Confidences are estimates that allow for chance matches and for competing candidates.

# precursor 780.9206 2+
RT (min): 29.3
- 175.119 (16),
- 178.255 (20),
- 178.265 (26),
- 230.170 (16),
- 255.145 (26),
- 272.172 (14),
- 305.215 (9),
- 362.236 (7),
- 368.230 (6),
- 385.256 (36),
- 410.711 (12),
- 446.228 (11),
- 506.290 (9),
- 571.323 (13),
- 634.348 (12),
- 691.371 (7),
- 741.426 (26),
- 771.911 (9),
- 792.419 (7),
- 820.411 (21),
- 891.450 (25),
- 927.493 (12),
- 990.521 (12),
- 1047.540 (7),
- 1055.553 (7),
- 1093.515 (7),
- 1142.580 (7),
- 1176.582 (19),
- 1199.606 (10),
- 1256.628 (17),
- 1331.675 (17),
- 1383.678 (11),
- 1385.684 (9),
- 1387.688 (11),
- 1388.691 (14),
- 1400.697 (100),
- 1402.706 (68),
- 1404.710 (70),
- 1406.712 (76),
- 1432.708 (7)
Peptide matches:
1. (tmtpro)-GGSQGEAVGELPR, high, 99%
Formula: C59[13C]7H110N18[15N]2O23
Monoisotopic mass: 1559.8228 Da
Precursor error: +2.4 ppm
Bond coverage: 12 of 12
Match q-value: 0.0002
Source protein: 2',3'-cyclic-nucleotide 3'-phosphodiesterase (Cnp, P16330)
Location: 356-368
Organism: Mus musculus
Observed mass: 1559.827 Da
Order taken from the database: none
Peaks accounted for: y3 (385.256); y2-17 (255.145); y7 (741.426); b7 (891.450); b6 (820.411); b10 (1176.582); y1 (175.119); y2 (272.172); y5 (571.323); b4 (634.348); y9 (927.493); b8 (990.521); y12 (1199.606); whole tag (305.215); b3 (506.290); parent-18^2 (771.911); y11 (1142.580); a6 (792.419); b9 (1047.540); b1 (362.236); b5 (691.371); y10 (1055.553); y3-17 (368.230)

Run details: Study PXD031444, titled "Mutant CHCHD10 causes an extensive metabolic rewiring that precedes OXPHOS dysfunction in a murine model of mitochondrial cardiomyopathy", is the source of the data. organism=Mus musculus. Recorded for this sample: material: heart. Cleaved with trypsin. Mass spectrometer: Orbitrap Fusion Lumos. Fragmentation method: HCD.